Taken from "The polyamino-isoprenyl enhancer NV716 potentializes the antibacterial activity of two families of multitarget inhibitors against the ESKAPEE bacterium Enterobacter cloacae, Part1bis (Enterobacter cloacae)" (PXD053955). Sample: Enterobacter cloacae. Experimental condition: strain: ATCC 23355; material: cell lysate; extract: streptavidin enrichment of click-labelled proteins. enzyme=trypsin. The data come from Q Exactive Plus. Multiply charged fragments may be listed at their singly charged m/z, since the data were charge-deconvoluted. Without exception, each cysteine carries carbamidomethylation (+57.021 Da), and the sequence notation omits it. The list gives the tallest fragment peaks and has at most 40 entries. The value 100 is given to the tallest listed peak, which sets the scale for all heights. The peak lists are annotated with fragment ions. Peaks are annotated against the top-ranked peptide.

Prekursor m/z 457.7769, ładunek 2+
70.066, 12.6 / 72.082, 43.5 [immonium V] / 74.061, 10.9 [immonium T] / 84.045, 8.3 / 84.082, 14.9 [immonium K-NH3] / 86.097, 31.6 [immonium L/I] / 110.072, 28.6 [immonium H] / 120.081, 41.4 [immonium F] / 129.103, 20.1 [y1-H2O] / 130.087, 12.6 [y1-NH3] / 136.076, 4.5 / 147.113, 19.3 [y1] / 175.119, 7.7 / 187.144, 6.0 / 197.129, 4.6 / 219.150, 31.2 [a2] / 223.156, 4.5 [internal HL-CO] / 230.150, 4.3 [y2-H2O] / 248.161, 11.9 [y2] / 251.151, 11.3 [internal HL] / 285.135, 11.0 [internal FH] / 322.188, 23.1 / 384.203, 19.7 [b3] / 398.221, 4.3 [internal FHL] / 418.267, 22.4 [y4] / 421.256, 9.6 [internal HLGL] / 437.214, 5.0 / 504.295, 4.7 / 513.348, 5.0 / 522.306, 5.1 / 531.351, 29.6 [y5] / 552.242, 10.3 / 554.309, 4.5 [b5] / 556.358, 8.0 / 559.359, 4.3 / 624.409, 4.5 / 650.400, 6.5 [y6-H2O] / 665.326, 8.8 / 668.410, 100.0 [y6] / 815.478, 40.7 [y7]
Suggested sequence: VFHLGLTK
Match confidence: firm, 99%
Other possibilities: none close
Mods: none
Precursor error: +0.8 ppm
Explained intensity: 81%
Backbone bonds with an ion: 7 of 7
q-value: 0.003
Termini: one end was not made by the enzyme